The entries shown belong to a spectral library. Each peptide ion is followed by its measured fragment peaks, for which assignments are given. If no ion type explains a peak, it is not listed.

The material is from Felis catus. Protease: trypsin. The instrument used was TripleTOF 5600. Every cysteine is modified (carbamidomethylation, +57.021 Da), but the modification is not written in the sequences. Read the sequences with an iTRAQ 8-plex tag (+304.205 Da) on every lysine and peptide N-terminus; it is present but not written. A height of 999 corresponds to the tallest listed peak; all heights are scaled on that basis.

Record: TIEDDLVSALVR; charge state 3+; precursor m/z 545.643
102.054 63 imm E
131.080 72 int. SA-CO
158.092 110 y1-NH3
159.076 95 int. SA
175.118 421 y1
185.129 55 int. AL
185.164 148 int. LV-CO
187.106 45 int. VS
201.121 68 int. DL-CO
213.160 77 int. LV
229.119 44 int. DL
231.061 54 int. DD
240.132 121 int. VSA-H2O
257.158 199 y2-NH3
258.145 88 int. VSA
272.162 237 int. SAL
274.187 120 y2
360.105 62 int. EDD
370.243 51 y3-NH3
387.271 157 y3
406.256 535 b1
458.305 275 y4
491.342 66 a2
501.331 163 b2-H2O
519.345 270 b2
644.409 848 y6
648.385 97 b3
757.487 105 y7
763.424 104 b4
860.437 92 b5-H2O
878.436 999 b5
987.564 57 y9
991.529 123 b6
ID confidence: 99%